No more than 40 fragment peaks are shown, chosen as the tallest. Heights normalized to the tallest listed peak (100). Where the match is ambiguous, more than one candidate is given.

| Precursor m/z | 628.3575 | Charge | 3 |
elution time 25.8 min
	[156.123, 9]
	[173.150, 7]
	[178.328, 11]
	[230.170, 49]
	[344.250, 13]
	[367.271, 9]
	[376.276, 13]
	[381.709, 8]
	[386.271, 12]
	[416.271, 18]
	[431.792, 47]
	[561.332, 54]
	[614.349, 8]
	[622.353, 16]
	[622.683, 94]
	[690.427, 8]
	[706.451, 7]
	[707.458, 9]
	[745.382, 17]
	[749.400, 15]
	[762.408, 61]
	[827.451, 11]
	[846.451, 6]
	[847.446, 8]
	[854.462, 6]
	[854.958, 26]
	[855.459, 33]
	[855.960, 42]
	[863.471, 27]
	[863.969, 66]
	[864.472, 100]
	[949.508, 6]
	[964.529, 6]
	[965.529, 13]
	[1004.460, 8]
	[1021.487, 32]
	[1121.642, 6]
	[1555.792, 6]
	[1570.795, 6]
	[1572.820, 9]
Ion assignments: y1 at 376.28 | y2++ at 367.27 | y3++ at 431.79 | y6++ at 561.33 | y9++ at 749.40 | b1 at 386.27 | b4 at 762.41 | b4++ at 381.71 | b7 at 1021.49 | b4-NH3 at 745.38 | b7-NH3 at 1004.46 | precursor-H2O+++ at 622.35 | precursor-NH3+++ at 622.68 | intact tag at 230.17
Peptide candidates:
1. (+229.16)-RFNDGSDEK(+229.16)K(+229.16) [confident]
Chemical formula: C73[13C]12H138N19[15N]3O25
Monoisotopic mass: 1882.0517 Da
Error: -0.6 ppm
Taxon: Homo sapiens
Residues whose order the peaks leave open: F2-D4, G5-D7

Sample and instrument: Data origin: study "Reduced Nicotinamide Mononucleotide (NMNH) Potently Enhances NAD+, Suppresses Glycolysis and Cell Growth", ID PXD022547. The sample was taken from Homo sapiens. Sample details: material: cultured cells. The proteins underwent trypsin digestion. Measured on Orbitrap Fusion Lumos (HCD).